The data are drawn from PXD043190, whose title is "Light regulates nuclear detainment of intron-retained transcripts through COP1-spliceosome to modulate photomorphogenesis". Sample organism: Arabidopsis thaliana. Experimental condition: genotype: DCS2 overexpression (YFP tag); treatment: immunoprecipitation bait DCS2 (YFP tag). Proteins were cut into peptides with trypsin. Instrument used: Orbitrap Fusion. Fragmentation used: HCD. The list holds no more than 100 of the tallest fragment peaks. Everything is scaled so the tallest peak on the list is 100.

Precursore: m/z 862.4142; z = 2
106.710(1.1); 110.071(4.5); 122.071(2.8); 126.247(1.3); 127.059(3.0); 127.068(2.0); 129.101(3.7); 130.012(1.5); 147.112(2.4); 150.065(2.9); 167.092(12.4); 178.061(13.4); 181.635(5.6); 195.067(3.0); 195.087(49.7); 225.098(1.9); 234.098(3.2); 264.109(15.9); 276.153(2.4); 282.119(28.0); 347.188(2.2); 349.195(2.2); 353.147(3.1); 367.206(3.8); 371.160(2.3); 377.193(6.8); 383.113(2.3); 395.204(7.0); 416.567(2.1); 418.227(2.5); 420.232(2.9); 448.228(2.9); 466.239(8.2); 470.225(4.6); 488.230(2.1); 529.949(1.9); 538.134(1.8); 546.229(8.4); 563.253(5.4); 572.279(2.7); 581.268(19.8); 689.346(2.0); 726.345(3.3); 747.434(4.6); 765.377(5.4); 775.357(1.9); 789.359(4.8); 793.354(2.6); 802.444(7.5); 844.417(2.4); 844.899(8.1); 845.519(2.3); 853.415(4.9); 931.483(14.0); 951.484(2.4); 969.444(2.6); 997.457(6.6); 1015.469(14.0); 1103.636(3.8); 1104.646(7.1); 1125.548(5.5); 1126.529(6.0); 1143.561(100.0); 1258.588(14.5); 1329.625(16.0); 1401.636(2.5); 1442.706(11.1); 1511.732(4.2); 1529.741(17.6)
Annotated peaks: 147.112 is y1 +K, 276.153 is y2 +E, 347.188 is y3 +A, 418.227 is y4 +A, 689.346 is y6 +RD, 802.444 is y7 +L, 931.483 is y8 +E, 1143.561 is y10 +PD, 572.279 is y10++, 1258.588 is y11 +D, 1329.625 is y12 +A, 1442.706 is y13 +L, 1529.741 is y14 +S, 765.377 is y14++, 195.087 is b2 +GH, 282.119 is b3 +S, 395.204 is b4 +L, 466.239 is b5 +A, 581.268 is b6 +D, 793.354 is b8 +PD, 789.359 is b15++, 129.101 is y1-H2O, 1125.548 is y10-H2O, 1126.529 is y10-NH3, 1511.732 is y14-H2O, 264.109 is b3-H2O, 377.193 is b4-H2O, 448.228 is b5-H2O, 563.253 is b6-H2O, 167.092 is a2, 367.206 is a4, 853.415 is precursor-H2O++, 225.098 is int. HS, 726.345 is int. PDELRD, 110.071 is H immonium
Suggested sequence: GHSLADPDELRDAAEK (prob. 99%)
Mods: none | Formula: C71H114N22O28 | Calculated monoisotopic mass: 1722.8173 Da | Precursor mass error: -2.0 ppm | Cleavages seen: 12 of 15 | Neutral mass: 1722.814 Da | Order not fixed by the main ion series: G1-H2, P7-D8, R11-D12